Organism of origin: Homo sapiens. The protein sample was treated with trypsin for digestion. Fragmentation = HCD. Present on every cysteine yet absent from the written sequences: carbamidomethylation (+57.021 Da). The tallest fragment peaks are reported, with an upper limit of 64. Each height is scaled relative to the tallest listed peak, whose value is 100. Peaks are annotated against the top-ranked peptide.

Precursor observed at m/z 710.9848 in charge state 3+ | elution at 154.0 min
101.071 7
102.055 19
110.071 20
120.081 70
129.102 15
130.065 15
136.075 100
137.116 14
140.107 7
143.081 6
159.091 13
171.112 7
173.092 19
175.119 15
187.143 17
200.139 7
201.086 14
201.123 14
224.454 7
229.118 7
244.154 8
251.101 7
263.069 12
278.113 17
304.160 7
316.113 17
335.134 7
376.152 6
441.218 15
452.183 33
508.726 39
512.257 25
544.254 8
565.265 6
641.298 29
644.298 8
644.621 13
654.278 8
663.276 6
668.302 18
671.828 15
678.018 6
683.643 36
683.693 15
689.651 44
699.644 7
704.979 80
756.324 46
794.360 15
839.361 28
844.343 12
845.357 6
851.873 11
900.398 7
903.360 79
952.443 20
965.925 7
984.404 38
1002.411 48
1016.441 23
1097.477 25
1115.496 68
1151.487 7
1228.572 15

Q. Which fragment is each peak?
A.
175.119	y1 +R
304.160	y2 +E
441.218	y3 +H
512.257	y4 +A
641.298	y5 +E
756.324	y6 +D
903.360	y7 +M(+15.99)
452.183	y7++
1016.441	y8 +I
508.726	y8++
565.265	y9++ +I
644.298	y11++ +SA
794.360	y13++ +HY
851.873	y14++ +D
965.925	y16++ +DL
201.086	b2 +EA
316.113	b3 +D
844.343	b7
1002.411	b9 +SA
1115.496	b10 +I
1228.572	b11 +I
839.361	y7-CH4SO
952.443	y8-CH4SO
663.276	b6-H2O
984.404	b9-H2O
1097.477	b10-H2O
102.055	a1
173.092	a2
689.651	parent-CH4SO+++
704.979	parent-H2O+++
201.123	int. DL-CO
229.118	int. DL
251.101	int. YS
263.069	int. M(+15.99)D
376.152	int. IM(+15.99)D
110.071	imm. H
136.075	imm. Y

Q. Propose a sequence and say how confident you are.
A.
- EADLDHYSAIIM(+15.99)DEAHER [0.99]

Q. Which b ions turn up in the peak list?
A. b2, b3, b7, b9, b10 and b11.

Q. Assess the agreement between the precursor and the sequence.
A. The theoretical m/z is 710.9847, which gives an error of +0.1 ppm.